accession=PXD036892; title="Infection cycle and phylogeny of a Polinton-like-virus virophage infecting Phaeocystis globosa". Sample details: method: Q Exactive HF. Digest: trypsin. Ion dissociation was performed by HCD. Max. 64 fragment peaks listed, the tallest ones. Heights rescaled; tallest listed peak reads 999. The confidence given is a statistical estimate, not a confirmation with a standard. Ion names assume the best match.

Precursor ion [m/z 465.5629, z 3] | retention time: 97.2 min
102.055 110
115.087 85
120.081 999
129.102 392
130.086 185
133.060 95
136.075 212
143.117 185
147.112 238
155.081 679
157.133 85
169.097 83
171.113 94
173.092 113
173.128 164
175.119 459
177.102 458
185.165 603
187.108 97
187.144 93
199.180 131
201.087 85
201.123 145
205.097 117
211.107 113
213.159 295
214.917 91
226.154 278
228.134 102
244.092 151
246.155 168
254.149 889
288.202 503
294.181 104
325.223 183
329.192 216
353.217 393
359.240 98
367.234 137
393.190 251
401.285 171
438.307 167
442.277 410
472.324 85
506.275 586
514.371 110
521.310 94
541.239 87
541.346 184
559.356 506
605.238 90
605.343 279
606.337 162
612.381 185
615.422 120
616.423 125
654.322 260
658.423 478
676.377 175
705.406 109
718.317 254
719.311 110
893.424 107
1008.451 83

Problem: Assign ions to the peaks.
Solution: y1 +R 175.119, y2 +A 246.155, y3 +M[Oxidation] 393.190, y4 +L 506.275, y5 +V 605.343, y6 +A 676.377, b2 +GF 205.097, y3-CH4SO 329.192, y4-CH4SO 442.277, y5-CH4SO 541.346, y6-CH4SO 612.381, a2 177.102, Imm-E 102.055, Imm-F 120.081

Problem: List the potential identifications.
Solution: GFDQEAAAVLM[Oxidation]AR, probability 99%

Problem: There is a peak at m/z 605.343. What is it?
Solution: At m/z 605.343: y5, corresponding to the last 5 residues (VLMAR), charge 1+.

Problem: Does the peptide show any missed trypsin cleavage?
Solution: Missed cleavages: none.

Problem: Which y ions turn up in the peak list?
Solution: y1, y2, y3, y4, y5 and y6.

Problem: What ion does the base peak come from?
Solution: m/z 120.081 = Imm-F; the immonium ion of phenylalanine.